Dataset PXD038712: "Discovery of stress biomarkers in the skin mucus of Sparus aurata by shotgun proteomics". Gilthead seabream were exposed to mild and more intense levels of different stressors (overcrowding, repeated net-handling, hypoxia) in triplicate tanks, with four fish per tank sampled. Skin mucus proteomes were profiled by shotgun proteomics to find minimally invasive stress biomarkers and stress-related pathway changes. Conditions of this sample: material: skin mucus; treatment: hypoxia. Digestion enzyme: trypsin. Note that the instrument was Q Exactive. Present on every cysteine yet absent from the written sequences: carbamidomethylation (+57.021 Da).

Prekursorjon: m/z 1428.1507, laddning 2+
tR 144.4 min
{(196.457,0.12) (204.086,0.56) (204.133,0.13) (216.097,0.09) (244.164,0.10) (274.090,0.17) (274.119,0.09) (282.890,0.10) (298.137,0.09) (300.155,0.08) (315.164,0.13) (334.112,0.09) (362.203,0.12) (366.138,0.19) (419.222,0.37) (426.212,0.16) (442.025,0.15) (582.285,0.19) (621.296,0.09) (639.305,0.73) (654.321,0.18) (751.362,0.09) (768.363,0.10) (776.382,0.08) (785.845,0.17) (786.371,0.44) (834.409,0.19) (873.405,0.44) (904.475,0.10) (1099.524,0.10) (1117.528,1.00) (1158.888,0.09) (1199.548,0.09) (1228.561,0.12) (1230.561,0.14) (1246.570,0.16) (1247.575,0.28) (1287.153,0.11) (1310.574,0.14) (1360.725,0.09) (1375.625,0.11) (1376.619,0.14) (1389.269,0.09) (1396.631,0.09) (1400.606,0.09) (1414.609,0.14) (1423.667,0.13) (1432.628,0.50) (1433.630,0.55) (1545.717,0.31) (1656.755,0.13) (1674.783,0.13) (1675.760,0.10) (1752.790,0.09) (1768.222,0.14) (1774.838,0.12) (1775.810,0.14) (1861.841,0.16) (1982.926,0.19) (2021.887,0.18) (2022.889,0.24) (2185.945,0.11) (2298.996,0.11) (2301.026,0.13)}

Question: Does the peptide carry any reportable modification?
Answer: No modifications to list.

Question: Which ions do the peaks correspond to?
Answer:
| m/z | ion |
|---|---|
| 204.13 | y2 |
| 362.20 | y4 |
| 419.22 | y5 |
| 582.29 | y6 |
| 639.31 | y7 |
| 786.37 | y8 |
| 873.41 | y9 |
| 1117.53 | y11 |
| 1246.57 | y12 |
| 1375.63 | y13 |
| 1432.63 | y14 |
| 1545.72 | y15 |
| 1774.84 | y17 |
| 1861.84 | y18 |
| 2021.89 | y19 |
| 2299.00 | y21 |
| 834.41 | b7 |
| 1310.57 | b11 |
| 1423.67 | b12 |
| 621.30 | y7-H2O |
| 768.36 | y8-H2O |
| 1099.52 | y11-H2O |
| 1228.56 | y12-H2O |
| 1414.61 | y14-H2O |
| 1656.76 | y16-NH3 |
| 426.21 | b4-H2O |
| 654.32 | b6-NH3 |
| 216.10 | int(GGT) |
| 274.12 | int(WS) |
| 300.16 | int(LGE) |
| 315.16 | int(SLN) |
| 1376.62 | y13 iso1 |
| 1433.63 | y14 iso1 |
| 2022.89 | y19 iso1 |

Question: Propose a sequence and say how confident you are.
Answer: IGWSLNYCSTQLGEEPFSFGYGGTGK (99%)

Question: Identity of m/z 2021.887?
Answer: m/z 2021.887 represents y19, namely the last 19 residues (CSTQLGEEPFSFGYGGTGK), charge 1+.